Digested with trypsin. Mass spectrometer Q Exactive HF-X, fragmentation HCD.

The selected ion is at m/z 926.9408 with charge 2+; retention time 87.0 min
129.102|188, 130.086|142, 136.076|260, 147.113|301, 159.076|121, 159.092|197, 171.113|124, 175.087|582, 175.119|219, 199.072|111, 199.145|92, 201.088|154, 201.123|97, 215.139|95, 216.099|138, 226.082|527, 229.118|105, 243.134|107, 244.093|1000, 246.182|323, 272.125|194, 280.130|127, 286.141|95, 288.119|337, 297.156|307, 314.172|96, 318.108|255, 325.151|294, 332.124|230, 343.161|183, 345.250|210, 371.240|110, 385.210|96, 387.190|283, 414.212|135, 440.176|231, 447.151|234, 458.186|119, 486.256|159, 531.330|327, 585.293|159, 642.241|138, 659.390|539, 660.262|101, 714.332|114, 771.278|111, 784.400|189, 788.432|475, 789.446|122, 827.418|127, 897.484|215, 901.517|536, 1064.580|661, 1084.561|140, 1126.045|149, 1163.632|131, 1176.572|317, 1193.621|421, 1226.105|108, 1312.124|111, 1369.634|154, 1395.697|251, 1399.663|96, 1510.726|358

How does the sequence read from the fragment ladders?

Converting the precursor at m/z 926.9408 (2+) to neutral mass gives 1851.867 Da.

y series, C-terminal residue first, counted from water plus a proton (19.018):
y1 147.113: +128.095 = K
y2 246.182: +99.069 = V
y3 345.250: +99.068 = V
y4 531.330: +186.080 = W
y? 659.390: +128.060 = a gap consistent with Q, or A + G
y? 788.432: +129.042 = E
y? 901.517: +113.085 = L/I
y? 1064.580: +163.063 = Y
y? 1193.621: +129.041 = E
y? 1395.697: +202.076 = a gap consistent with A + M, or D + S, or T + T
y? 1510.726: +115.029 = D
Delta mass, final y ion to intact peptide (MH+): 342.15 = residues left unassigned

b ions: N-terminus first, starting mass one proton (1.007):
b2 244.093: +243.086 = a gap consistent with D + Q, or E + N, or G + W
b3 343.161: +99.068 = V
b4 458.186: +115.025 = D
b? 660.262: +202.076 = a gap consistent with A + M, or D + S, or T + T

From these steps alone: (243.086 Da)VD(202.076 Da)EYLE(128.060 Da)WVVK. L stands for leucine or isoleucine, which have the same mass.

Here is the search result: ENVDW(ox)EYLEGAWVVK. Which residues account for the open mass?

- EN: calculated 243.086, observed 243.086
- W(ox): calculated 202.074, observed 202.076
- GA: calculated 128.059, observed 128.060
Calculated mass 1851.868 Da; observed 1851.867 Da.

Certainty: highly likely
Annotated peaks:
129.10 → y1-H2O
130.09 → y1-NH3
136.08 → imm Y
147.11 → y1
159.09 → imm W
199.15 → VV internal
215.14 → LE-CO internal
216.10 → a2
226.08 → b2-H2O
243.13 → LE internal
244.09 → b2
246.18 → y2
318.11 → DW(ox) internal
325.15 → b3-H2O
332.12 → W(ox)E internal
343.16 → b3
345.25 → y3
414.21 → GAWV internal
440.18 → b4-H2O
447.15 → DW(ox)E internal
458.19 → b4
531.33 → y4
659.39 → y6
660.26 → b5
788.43 → y7
901.52 → y8
1064.58 → y9
1193.62 → y10
1395.70 → y11
1510.73 → y12